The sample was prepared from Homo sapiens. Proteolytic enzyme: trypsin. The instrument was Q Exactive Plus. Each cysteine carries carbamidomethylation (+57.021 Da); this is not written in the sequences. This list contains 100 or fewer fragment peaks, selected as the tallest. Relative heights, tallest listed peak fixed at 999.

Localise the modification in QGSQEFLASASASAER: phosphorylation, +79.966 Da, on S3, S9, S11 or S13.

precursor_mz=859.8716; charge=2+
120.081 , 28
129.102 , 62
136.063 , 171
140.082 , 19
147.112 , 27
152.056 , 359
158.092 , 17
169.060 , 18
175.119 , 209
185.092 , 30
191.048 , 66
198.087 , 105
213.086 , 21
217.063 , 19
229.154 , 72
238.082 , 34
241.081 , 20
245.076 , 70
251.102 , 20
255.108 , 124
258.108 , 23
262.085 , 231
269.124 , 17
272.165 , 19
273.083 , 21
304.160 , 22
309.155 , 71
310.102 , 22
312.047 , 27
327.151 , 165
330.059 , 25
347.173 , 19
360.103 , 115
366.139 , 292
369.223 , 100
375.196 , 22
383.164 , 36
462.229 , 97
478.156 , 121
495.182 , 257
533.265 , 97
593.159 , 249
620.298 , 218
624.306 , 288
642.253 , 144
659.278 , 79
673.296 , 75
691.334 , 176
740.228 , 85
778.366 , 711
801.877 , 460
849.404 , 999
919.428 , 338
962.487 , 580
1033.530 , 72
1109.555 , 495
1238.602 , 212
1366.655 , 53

Evidence: y8 at 778.366, y9 at 849.404 and y10 at 962.487. Fits S3. Does not fit S9. Placement on S3 fits y8 at 778.366, y9 at 849.404 and y10 at 962.487; placement on S11 does not. Judged by y8 at 778.366, y9 at 849.404 and y10 at 962.487, the fit is to S3 and not to S13. The residue carrying it is S3: QGS(+79.97)QEFLASASASAER.

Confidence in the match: 99%
Interpreted peaks:
imm(F) 120.081
a2 158.092
b2-NH3 169.060
y1 175.119
b3-H3PO4 255.108
QE internal 258.108
y2 304.160
y3 375.196
b4-H3PO4 383.164
y4 462.229
y5 533.265
b5-NH3 593.159
y6 620.298
b6-H3PO4 659.278
y7 691.334
b6-NH3 740.228
y8 778.366
y9 849.404
y10 962.487
y11 1109.555
y12 1238.602
y13 1366.655